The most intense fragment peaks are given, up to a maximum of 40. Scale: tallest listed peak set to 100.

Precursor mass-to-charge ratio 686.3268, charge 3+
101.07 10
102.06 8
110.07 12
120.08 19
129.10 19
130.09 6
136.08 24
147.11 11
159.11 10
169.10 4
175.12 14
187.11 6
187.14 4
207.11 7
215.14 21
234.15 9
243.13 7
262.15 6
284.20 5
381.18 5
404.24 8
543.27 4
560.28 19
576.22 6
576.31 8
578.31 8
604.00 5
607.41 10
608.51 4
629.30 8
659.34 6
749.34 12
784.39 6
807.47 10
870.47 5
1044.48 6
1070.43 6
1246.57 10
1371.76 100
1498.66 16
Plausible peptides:
1. EIAFVGEDASSTGSGLHHSR, 0.60
Measured neutral mass: 2055.959 Da
Peaks accounted for:
101.07 10 ?
102.06 8 a1
110.07 12 immonium H
120.08 19 immonium F
129.10 19 ?
130.09 6 ?
136.08 24 ?
147.11 11 ?
159.11 10 ?
169.10 4 ?
175.12 14 y1
187.11 6 ?
187.14 4 ?
207.11 7 ?
215.14 21 a2
234.15 9 ?
243.13 7 b2
262.15 6 y2
284.20 5 ?
381.18 5 ?
404.24 8 ?
543.27 4 ?
560.28 19 ?
576.22 6 ?
576.31 8 ?
578.31 8 ?
604.00 5 ?
607.41 10 ?
608.51 4 ?
629.30 8 ?
659.34 6 ?
749.34 12 y15^2
784.39 6 ?
807.47 10 ?
870.47 5 ?
1044.48 6 ?
1070.43 6 ?
1246.57 10 b13-H2O
1371.76 100 ?
1498.66 16 ?

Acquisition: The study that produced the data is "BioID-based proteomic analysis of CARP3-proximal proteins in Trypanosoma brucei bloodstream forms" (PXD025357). The sample was taken from Trypanosoma brucei. Conditions of this sample: material: cells; time: bloodstream form. Digestion was done with trypsin. Spectra from Q Exactive. Charge deconvolution was applied to those fragments whose charge was readable.